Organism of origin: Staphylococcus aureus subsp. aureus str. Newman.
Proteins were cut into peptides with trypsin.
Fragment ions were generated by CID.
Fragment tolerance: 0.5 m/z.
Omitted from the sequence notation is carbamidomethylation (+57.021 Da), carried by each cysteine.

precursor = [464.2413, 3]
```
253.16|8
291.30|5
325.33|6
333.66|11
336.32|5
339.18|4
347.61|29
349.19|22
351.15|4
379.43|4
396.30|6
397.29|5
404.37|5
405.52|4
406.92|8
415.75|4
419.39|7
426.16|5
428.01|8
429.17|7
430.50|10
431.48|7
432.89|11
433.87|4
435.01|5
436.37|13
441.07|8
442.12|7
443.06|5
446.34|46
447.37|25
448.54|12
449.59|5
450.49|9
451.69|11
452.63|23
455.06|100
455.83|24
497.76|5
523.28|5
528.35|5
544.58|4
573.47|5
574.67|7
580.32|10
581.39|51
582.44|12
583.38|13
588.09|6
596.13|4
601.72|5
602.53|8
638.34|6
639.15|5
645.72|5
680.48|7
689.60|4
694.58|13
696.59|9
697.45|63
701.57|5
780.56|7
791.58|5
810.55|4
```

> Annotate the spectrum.
y(6) (697.45); b(5) (581.39); y(6)++ (349.19); b(6) (694.58); y(5) (583.38); b(5) isotope (582.44); b(4) or y(4)-H2O (450.49); b(3) (336.32); y(9)++ (528.35); y(7) (810.55)

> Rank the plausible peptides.
K(+8.01)AQNMINDAQNK(+8.01), probability 98%

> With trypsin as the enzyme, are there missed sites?
The peptide contains none.

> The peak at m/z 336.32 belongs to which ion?
Assignment for m/z 336.32: b(3), i.e. the first 3 residues (KAQ), charge 1+.

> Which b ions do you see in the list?
b3, b5 and b6.

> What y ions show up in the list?
y5, y6, y7 and y9.